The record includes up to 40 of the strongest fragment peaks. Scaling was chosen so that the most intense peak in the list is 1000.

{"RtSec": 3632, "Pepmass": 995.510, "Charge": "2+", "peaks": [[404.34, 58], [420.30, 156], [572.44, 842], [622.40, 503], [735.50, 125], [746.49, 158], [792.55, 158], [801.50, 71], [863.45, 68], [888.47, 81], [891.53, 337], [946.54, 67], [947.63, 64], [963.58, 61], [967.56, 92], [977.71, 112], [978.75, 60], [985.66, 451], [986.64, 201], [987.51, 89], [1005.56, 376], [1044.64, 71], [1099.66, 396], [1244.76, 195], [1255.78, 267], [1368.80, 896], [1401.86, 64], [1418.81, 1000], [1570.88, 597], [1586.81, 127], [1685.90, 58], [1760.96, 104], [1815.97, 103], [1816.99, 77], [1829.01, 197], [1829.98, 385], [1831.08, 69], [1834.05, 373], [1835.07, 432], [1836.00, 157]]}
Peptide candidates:
* [TMTpro]-DSDLGVNPSNDGNIIR, 99%
PTMs: a TMTpro tag on the N-terminus; Chemical formula: C76[13C]7H137N23[15N]2O31; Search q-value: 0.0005; Protein match: Ribosome-recycling factor (frr, A0A5P2BH97); Residues: 84-99; Taxon: Streptomyces venezuelae; Precursor neutral mass: 1989.005 Da; Stretches of unproven order: S2-D3, N10-D11, G12-I15
Peaks accounted for: b11 at 1418.81; y13 at 1368.80; y5 at 572.44; y15 at 1570.88; b3 at 622.40; y9 at 985.66; y10 at 1099.66; b7 at 1005.56; b6 at 891.53; y12 at 1255.78; b5 at 792.55; b1 at 420.30; b4 at 735.50; a7 at 977.71; b15 at 1815.97; y9-H2O at 967.56; y8 at 888.47; b15 isotope at 1816.99; y7 at 801.50; a6 at 863.45; b11-NH3 at 1401.86; b14-NH3 at 1685.90

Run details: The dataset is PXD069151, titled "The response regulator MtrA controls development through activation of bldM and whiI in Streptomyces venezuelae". The sample material stems from Streptomyces venezuelae. The peptides come from proteins digested with trypsin. The instrument in this experiment was Orbitrap Eclipse; ions were fragmented by CID. Fragment tolerance: 0.5 m/z.